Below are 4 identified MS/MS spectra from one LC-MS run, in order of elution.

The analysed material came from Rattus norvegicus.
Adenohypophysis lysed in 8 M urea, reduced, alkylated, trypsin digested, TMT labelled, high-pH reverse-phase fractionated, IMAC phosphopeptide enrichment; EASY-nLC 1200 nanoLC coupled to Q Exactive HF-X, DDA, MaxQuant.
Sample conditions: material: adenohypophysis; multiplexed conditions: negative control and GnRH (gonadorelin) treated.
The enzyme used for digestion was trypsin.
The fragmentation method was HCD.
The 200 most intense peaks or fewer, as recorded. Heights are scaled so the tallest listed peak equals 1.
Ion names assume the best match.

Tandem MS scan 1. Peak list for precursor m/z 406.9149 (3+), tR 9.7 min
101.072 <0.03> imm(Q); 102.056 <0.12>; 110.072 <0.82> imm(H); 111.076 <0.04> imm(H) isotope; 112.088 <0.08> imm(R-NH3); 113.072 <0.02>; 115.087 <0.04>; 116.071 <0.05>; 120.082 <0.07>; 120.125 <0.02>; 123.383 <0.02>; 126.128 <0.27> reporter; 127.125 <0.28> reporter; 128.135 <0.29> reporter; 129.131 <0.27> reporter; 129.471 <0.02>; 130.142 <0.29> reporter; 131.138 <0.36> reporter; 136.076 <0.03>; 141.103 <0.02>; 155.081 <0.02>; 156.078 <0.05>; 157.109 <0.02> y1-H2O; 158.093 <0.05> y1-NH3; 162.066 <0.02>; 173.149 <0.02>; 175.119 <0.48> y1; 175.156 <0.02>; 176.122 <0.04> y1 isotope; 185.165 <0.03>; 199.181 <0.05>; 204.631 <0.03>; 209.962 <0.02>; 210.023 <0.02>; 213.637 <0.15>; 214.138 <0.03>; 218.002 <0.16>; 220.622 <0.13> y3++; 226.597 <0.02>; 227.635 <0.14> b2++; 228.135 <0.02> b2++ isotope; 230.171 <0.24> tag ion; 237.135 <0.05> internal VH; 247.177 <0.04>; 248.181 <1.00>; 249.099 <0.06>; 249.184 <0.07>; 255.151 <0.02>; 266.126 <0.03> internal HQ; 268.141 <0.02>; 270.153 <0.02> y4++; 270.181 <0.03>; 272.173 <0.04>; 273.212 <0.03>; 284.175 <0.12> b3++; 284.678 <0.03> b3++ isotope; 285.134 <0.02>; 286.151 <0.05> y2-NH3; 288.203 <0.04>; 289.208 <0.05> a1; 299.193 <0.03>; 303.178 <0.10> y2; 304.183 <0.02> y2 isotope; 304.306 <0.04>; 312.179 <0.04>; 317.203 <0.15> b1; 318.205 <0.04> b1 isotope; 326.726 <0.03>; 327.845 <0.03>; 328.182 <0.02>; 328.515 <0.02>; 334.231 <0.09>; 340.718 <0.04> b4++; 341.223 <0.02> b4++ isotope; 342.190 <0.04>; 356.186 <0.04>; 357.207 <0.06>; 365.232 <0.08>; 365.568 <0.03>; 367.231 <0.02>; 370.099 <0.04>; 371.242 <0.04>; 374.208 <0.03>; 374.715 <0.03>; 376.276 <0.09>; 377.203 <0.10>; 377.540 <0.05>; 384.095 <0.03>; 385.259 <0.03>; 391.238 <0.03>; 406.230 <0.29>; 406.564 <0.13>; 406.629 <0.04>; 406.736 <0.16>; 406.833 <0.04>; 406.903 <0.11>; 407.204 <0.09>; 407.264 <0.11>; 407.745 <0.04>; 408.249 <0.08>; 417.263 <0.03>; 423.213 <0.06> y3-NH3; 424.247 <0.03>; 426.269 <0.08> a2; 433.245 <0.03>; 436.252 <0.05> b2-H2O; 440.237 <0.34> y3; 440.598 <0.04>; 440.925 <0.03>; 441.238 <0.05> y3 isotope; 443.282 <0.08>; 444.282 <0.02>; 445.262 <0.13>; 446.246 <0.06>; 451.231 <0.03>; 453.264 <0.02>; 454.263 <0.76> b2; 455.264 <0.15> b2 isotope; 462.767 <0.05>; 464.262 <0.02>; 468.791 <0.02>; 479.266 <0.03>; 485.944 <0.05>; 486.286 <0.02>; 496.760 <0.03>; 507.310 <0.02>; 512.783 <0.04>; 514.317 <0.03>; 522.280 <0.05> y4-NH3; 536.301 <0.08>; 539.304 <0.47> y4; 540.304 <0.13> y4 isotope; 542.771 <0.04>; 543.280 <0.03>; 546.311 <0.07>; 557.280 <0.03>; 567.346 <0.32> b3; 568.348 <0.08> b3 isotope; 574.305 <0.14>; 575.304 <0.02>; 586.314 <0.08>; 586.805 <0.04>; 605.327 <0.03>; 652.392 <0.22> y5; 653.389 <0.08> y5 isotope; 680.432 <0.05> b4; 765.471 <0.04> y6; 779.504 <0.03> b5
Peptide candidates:
1. (+229.16)-SHLIVHQR [0.99]
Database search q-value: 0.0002

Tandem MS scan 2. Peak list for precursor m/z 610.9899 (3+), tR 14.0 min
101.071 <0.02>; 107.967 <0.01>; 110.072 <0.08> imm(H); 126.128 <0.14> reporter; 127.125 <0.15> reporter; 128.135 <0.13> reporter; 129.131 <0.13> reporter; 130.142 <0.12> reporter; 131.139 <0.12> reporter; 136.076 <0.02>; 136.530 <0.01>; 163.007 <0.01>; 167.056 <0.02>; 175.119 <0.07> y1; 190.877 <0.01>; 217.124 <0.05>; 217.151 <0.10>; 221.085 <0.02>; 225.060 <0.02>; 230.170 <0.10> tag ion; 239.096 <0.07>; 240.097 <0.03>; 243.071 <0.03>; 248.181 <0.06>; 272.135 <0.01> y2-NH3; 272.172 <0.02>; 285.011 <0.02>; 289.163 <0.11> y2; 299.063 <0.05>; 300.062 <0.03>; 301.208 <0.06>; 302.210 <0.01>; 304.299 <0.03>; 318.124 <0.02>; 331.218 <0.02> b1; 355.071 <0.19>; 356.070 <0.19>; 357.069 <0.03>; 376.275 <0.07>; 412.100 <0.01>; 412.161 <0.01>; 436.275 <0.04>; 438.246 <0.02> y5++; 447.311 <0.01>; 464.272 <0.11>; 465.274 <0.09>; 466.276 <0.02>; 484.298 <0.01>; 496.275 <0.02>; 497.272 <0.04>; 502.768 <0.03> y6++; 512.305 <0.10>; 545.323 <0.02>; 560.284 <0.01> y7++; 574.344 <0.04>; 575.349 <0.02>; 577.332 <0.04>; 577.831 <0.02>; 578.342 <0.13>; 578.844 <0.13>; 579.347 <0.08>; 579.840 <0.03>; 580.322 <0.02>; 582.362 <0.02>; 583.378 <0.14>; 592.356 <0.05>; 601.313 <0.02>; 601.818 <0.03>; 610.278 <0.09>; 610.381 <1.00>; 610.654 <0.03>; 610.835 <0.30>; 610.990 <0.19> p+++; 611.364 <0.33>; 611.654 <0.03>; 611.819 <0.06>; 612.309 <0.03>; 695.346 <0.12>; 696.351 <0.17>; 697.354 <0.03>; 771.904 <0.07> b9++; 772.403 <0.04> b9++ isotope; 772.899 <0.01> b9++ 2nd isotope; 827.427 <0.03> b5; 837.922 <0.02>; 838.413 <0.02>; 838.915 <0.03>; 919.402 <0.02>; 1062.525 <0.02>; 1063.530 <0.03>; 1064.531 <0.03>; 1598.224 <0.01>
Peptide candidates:
1. (+229.16)-TIMHDENK(+229.16)DNR [0.90]
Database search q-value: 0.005

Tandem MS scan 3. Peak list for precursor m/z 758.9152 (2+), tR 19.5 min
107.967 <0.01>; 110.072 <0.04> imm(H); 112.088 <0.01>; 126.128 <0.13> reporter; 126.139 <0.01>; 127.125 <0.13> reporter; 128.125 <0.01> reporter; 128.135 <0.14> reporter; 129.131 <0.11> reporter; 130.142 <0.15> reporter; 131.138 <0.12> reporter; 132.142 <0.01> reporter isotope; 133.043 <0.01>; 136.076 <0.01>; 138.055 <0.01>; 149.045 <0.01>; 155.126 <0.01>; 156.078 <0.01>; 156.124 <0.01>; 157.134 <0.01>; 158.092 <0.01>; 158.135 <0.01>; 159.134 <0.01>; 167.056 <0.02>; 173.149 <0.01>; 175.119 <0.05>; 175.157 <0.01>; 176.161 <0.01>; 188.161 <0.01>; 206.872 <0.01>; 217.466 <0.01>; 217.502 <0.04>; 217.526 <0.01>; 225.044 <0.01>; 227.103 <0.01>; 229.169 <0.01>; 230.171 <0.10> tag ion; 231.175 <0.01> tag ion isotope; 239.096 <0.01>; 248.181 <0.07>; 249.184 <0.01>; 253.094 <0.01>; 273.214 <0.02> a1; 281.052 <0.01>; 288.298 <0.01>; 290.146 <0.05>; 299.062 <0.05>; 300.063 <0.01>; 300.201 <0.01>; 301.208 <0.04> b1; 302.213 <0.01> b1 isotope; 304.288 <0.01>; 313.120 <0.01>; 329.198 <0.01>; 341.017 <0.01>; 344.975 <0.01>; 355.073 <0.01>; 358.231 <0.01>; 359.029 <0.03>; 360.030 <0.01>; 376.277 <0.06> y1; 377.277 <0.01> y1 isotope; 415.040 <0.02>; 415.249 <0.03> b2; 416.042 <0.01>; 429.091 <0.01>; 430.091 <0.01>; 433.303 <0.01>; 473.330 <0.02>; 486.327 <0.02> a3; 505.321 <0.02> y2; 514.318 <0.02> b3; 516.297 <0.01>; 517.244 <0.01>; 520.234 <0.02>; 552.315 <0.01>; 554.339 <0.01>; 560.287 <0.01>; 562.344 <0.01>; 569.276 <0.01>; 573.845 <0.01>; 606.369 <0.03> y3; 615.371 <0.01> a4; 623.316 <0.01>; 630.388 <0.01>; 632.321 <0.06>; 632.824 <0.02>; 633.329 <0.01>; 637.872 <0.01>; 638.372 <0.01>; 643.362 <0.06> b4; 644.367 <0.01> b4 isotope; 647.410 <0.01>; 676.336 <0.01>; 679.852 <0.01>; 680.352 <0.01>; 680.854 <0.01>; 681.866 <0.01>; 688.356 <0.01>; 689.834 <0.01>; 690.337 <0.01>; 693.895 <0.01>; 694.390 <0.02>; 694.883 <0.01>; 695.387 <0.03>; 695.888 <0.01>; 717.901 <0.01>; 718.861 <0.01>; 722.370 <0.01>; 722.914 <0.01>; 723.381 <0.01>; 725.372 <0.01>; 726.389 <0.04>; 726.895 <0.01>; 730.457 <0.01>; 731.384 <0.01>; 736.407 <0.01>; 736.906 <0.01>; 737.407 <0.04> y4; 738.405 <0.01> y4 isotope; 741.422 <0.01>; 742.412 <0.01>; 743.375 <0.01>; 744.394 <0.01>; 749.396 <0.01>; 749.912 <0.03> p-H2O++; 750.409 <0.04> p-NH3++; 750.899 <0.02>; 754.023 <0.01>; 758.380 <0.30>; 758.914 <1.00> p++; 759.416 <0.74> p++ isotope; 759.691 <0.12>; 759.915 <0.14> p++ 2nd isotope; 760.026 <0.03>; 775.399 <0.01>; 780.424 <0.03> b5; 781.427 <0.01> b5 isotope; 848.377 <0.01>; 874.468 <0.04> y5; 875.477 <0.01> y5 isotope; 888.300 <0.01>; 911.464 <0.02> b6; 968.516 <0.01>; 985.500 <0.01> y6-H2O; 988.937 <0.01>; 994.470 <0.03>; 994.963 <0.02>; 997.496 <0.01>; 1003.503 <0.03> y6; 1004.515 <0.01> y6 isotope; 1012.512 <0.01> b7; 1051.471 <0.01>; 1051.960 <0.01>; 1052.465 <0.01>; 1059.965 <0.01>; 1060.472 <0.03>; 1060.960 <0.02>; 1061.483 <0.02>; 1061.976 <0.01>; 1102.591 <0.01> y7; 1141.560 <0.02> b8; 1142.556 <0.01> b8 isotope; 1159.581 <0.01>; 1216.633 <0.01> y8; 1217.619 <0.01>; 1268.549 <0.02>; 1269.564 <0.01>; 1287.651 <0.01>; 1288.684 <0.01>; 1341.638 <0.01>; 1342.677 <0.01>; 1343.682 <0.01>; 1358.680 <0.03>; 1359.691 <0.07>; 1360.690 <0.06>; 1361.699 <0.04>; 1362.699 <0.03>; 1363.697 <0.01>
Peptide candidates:
1. (+229.16)-ANVEHMTEK(+229.16) [0.99]
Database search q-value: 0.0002; Species: Rattus norvegicus

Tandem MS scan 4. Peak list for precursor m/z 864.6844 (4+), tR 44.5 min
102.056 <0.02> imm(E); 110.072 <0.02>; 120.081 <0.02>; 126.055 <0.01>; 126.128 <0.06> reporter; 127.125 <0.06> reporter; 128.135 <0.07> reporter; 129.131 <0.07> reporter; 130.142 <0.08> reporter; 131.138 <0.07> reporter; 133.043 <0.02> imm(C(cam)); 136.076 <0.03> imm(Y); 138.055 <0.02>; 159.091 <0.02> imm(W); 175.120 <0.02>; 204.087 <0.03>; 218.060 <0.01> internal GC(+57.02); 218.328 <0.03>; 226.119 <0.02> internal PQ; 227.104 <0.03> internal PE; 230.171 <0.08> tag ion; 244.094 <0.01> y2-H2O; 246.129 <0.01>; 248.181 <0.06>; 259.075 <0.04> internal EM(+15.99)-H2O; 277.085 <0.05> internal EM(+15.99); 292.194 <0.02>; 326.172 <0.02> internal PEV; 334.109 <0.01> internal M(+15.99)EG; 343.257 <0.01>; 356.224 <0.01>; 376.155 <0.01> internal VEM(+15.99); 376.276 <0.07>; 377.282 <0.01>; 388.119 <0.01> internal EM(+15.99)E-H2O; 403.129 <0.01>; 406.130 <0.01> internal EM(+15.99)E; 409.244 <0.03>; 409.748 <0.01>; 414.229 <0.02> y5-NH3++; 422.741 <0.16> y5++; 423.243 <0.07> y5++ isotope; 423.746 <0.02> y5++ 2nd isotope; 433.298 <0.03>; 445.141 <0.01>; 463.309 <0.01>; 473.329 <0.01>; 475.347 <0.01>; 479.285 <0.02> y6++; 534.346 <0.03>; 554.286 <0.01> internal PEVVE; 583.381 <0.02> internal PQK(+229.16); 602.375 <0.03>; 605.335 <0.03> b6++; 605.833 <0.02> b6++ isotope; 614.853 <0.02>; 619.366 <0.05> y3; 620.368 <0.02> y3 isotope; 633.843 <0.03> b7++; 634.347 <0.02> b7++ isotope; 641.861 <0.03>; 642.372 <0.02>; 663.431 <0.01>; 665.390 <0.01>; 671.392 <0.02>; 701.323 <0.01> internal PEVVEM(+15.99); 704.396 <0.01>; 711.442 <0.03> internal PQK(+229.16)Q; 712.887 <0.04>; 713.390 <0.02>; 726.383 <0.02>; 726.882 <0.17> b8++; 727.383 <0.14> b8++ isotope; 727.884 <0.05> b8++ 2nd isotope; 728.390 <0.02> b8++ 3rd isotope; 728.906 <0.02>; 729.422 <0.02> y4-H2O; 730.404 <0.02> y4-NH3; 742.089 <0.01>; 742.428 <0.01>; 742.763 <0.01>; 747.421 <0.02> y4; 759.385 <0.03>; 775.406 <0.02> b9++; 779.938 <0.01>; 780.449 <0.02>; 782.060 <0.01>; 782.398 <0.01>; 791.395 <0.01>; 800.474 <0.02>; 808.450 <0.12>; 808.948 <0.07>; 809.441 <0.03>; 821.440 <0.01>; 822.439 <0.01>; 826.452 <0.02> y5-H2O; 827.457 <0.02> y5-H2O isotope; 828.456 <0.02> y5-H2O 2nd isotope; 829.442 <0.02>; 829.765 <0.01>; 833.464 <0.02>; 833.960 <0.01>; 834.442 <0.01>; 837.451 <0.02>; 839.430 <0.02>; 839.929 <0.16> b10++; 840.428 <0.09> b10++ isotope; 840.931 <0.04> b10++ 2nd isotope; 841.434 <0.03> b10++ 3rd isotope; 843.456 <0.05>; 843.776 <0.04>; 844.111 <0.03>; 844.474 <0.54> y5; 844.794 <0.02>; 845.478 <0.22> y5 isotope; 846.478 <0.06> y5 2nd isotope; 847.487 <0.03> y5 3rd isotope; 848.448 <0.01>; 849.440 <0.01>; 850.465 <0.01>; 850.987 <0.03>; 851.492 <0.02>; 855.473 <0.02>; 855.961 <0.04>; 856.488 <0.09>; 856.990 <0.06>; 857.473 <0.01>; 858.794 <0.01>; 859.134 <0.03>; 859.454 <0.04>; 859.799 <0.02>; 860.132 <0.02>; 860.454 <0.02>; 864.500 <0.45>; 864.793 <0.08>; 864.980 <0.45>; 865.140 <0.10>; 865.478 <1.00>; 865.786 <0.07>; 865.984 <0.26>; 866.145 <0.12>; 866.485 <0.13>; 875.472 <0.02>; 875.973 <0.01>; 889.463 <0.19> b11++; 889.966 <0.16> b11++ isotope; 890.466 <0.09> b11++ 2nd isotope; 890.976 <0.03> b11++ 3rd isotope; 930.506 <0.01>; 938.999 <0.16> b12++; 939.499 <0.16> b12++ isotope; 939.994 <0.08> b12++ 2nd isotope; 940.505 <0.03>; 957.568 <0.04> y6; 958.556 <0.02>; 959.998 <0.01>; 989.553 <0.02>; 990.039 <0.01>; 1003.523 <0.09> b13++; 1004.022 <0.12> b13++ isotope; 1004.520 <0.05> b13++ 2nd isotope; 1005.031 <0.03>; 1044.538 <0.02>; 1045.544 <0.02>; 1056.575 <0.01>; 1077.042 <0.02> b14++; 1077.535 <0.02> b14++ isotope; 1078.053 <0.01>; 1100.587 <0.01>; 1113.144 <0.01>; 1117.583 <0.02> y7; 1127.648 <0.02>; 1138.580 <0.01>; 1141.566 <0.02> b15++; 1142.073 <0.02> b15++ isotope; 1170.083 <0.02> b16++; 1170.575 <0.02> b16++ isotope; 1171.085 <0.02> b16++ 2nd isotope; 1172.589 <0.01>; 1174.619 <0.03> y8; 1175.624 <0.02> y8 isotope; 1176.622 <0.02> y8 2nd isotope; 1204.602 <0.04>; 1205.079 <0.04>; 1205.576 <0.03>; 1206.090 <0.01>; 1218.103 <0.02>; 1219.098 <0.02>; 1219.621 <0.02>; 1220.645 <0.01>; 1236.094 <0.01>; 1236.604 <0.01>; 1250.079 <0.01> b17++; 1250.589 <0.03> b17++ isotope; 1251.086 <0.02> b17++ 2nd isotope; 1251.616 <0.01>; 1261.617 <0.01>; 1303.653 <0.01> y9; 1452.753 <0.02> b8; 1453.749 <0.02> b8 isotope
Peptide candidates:
1. (+229.16)-DTNK(+229.16)YEGWPEVVEM(+15.99)EGC(+57.02)IPQK(+229.16)QD [0.99]
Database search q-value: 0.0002; Species: Rattus norvegicus